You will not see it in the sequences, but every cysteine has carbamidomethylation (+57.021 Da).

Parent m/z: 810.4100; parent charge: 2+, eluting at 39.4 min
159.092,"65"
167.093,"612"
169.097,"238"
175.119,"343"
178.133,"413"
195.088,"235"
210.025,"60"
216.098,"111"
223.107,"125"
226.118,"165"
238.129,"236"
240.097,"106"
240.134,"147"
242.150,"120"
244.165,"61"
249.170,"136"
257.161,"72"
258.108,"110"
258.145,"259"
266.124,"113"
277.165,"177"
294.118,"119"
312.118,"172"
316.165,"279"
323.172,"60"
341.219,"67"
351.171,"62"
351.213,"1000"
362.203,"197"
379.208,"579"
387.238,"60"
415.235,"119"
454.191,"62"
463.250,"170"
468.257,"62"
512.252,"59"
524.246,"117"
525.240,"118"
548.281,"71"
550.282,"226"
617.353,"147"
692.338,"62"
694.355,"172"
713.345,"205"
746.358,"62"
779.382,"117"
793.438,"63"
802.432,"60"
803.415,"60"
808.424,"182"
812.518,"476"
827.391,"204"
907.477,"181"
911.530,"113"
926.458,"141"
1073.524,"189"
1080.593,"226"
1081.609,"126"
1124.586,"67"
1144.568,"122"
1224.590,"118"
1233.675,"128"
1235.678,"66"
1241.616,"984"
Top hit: IAGHPAFVNYSTSQK
Probability correct: 0.99
Calculated mass: 1618.8104 Da | Mass error: -3.0 ppm | Source protein: Heterogeneous nuclear ribonucleoprotein L (HNRNPL, P14866) | Location: 164-178 | Organism: Homo sapiens | Precursor neutral mass: 1618.805 Da
Peak labels:
362.203,y3
463.250,y4
550.282,y5
713.345,y6
827.391,y7
926.458,y8
1073.524,y9
1144.568,y10
1241.616,y11
242.150,b3
379.208,b4
793.438,b8
907.477,b9
257.161,y2-H2O
258.145,y2-NH3
1224.590,y11-NH3
351.213,a4
266.124,int. AGH
316.165,int. PAF
415.235,int. PAFV
524.246,int. FVNY
692.338,int. PAFVNY

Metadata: This sample is of Homo sapiens origin. Sample conditions: strain: HEK-293; material: cells; method: Q Exactive shotgun LC-MS/MS. Fragmentation | HCD.